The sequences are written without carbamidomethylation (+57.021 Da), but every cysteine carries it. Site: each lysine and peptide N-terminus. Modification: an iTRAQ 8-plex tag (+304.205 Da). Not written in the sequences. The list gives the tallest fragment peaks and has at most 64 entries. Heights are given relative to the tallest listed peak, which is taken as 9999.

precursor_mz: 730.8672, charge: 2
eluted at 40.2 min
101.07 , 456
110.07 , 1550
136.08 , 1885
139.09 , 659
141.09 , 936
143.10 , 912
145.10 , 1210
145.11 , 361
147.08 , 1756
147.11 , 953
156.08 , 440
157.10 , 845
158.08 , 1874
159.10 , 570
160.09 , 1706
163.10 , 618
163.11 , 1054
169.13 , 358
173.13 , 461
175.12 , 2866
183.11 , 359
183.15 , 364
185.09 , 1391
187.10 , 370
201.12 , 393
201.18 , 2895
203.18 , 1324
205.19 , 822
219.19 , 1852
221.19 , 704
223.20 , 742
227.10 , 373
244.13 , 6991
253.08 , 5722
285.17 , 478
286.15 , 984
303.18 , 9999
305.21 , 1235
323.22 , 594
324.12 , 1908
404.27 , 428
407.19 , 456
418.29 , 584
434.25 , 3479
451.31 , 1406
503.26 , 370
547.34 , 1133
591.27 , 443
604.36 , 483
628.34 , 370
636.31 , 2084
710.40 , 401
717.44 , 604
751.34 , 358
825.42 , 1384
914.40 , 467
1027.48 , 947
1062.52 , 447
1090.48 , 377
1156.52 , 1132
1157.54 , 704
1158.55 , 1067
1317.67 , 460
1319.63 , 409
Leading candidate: ELYDFADQR (0.99)
PTMs: only the fixed ones
Theoretical neutral mass: 1459.7250 Da
Mass error: -3.5 ppm
Bonds covered: 6 of 8
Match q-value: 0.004
Source protein: cellulase (C7M84_008221, A0A3R7MDC4)
Residues: 119-127
Taxon: Penaeus vannamei
Neutral mass: 1459.720 Da
Stretches of unproven order: F5-D7
Ions assigned:
101.07 , 456 immonium Q
110.07 , 1550 none
136.08 , 1885 immonium Y
139.09 , 659 none
141.09 , 936 none
143.10 , 912 none
145.10 , 1210 none
145.11 , 361 none
147.08 , 1756 none
147.11 , 953 none
156.08 , 440 none
157.10 , 845 none
158.08 , 1874 none
159.10 , 570 none
160.09 , 1706 none
163.10 , 618 none
163.11 , 1054 none
169.13 , 358 none
173.13 , 461 none
175.12 , 2866 y1
183.11 , 359 none
183.15 , 364 none
185.09 , 1391 none
187.10 , 370 none
201.12 , 393 none
201.18 , 2895 none
203.18 , 1324 none
205.19 , 822 none
219.19 , 1852 none
221.19 , 704 none
223.20 , 742 none
227.10 , 373 none
244.13 , 6991 none
253.08 , 5722 none
285.17 , 478 y2-H2O
286.15 , 984 y2-NH3
303.18 , 9999 y2
305.21 , 1235 cleaved tag
323.22 , 594 none
324.12 , 1908 none
404.27 , 428 none
407.19 , 456 none
418.29 , 584 none
434.25 , 3479 b1
451.31 , 1406 none
503.26 , 370 none
547.34 , 1133 b2
591.27 , 443 none
604.36 , 483 none
628.34 , 370 none
636.31 , 2084 y5
710.40 , 401 b3
717.44 , 604 none
751.34 , 358 y6
825.42 , 1384 b4
914.40 , 467 y7
1027.48 , 947 y8
1062.52 , 447 none
1090.48 , 377 none
1156.52 , 1132 none
1157.54 , 704 none
1158.55 , 1067 b7
1317.67 , 460 none
1319.63 , 409 none

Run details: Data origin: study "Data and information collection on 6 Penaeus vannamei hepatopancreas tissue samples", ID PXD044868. Taxonomy: Penaeus vannamei. Experimental condition: material: hepatopancreas; treatment: white spot syndrome virus infection; time: 12 h post infection. Enzyme: trypsin. Mass spectrometer: Q Exactive HF.